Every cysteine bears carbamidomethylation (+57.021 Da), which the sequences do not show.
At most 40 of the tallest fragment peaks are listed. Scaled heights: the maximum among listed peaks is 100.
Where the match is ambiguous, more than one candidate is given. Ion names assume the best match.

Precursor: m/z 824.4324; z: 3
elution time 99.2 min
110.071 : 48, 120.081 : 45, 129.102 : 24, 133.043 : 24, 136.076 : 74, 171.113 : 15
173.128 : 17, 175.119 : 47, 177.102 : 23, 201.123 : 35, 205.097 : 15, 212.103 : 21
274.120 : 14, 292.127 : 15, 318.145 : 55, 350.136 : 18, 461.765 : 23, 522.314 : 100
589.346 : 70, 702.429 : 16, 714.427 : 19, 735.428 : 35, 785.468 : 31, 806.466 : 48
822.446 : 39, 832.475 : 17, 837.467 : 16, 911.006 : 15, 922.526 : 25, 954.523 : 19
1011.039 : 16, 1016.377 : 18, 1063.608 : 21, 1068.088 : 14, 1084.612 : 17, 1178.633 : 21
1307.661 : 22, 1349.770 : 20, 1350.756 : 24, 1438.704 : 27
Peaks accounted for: 175.119 [y1 +R] | 522.314 [y4 +PHL] | 735.428 [y6 +NV] | 806.466 [y7 +A] | 1063.608 [y10 +GSL] | 1178.633 [y11 +N(deam)] | 1307.661 [y12 +E] | 1438.704 [y13 +M] | 171.113 [b2 +LG] | 110.071 [imm(H)] | 120.081 [imm(F)]
Match: LGLSFNSITVMEN(deam)GSLANVPHLR selected as M+1 (0.85)
Molecular formula: C108H176N30O34S; Theoretical neutral mass: 2469.2686 Da; Matched intensity: 37%; Cleavages seen: 9 of 22; From protein: Decorin (Dcn, P28654); Location: 245-267; Taxon: Mus musculus; Measured neutral mass: 2470.275 Da (M+1 peak); Order not shown by the fragments: L1-G2, L3-V10, G14-L16, N18-V19, P20-L22

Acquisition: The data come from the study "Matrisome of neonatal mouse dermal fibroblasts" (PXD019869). The origin of the sample is Mus musculus. The study compares the protein composition of extracellular matrices deposited in vitro by neonatal mouse dermal fibroblasts from wild-type, Spag17 heterozygous and Spag17 knockout mice. Cell-derived matrices were decellularized and analysed by label-free LC-MS/MS proteomics. Protease used: trypsin. The data come from LTQ Orbitrap Velos.